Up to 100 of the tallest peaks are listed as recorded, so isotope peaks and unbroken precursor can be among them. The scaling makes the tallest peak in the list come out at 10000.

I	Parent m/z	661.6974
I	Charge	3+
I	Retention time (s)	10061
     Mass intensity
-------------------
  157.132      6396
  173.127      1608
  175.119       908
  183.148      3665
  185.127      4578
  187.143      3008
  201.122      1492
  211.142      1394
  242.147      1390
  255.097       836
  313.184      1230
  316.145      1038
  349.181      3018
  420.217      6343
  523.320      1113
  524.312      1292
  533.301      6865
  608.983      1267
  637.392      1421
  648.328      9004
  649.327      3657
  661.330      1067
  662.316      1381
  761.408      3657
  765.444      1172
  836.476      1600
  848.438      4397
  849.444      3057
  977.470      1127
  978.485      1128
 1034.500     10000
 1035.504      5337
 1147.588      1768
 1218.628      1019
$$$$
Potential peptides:
  ALEPIIQAIGESLDIASSR - 99%
Modifications: none
Formula: C86H147N23O30
Error: +1.0 ppm
Share of listed intensity explained: 91%
Protein match: Midasin (MDN1, Q12019)
Position in protein: 565-583
Protein's organism: Saccharomyces cerevisiae
Measured neutral mass: 1982.070 Da
Order taken from the database: A1-L2, E3-I5
Fragment matches:
157.132,a2
173.127,internal SL-CO
175.119,y1
183.148,internal PI-CO
185.127,b2
201.122,internal SL
211.142,internal PI
242.147,internal IQ
313.184,internal IQA
316.145,internal SLD
349.181,y3
420.217,y4
523.320,internal PIIQA
524.312,b5
533.301,y5
637.392,b6
648.328,y6
649.327,y6 isotope
761.408,y7
765.444,b7
836.476,b8
848.438,y8
849.444,y8 isotope
977.470,y9
1034.500,y10
1035.504,y10 isotope
1147.588,y11
1218.628,y12

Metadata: This one is from Saccharomyces cerevisiae. Recorded for this sample: material: whole cell lysate, affinity pulldown eluate; medium: YPD; time: mid-exponential phase. Proteolysis was carried out with trypsin. The spectra were recorded on Q Exactive.